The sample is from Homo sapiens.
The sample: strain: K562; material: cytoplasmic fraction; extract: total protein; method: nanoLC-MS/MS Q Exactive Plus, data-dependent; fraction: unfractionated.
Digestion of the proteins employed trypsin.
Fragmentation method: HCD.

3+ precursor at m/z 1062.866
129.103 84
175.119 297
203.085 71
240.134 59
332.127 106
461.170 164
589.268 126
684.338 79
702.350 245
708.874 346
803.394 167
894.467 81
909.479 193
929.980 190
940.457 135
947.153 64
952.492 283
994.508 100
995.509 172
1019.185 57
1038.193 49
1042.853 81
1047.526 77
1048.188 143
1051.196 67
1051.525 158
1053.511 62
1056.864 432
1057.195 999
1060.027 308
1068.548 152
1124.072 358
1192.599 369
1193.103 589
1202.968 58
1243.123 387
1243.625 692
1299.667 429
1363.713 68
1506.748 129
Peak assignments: 175.119 [y1+ +R], 708.874 [y12++], 894.467 [y15++ +NKE], 929.980 [y16++ +A], 994.508 [y17++ +E], 1060.027 [y18++ +M], 1124.072 [y19++ +K], 1192.599 [y20++ +H], 1243.123 [y21++ +T], 1299.667 [y22++ +L], 1363.713 [y23++ +K], 952.492 [y24+++ +E], 995.509 [y25+++ +E], 1019.185 [y26+++ +A], 203.085 [b2+ +MA], 332.127 [b3+ +E], 461.170 [b4+ +E], 589.268 [b5+ +K], 702.350 [b6+ +L], 803.394 [b7+ +T], 940.457 [b8+ +H], 1068.548 [b9+ +K], 1506.748 [b26++], 684.338 [b6-H2O+], 1051.525 [b9-NH3+], 1056.864 [parent-H2O+++], 1057.195 [parent-NH3+++], 1193.103 [y20++ iso1], 1243.625 [y21++ iso1]
Top candidate: MAEEKLTHKMEANKENREAQMAAKLER, probability 99%
Modified residues: none
Chemical formula: C131H224N42O44S3
Monoisotopic mass: 3185.5744 Da
Source protein: Stathmin (STMN1, P16949)
Protein's organism: Homo sapiens
Residues whose order the peaks leave open: N13-E15, N16-E26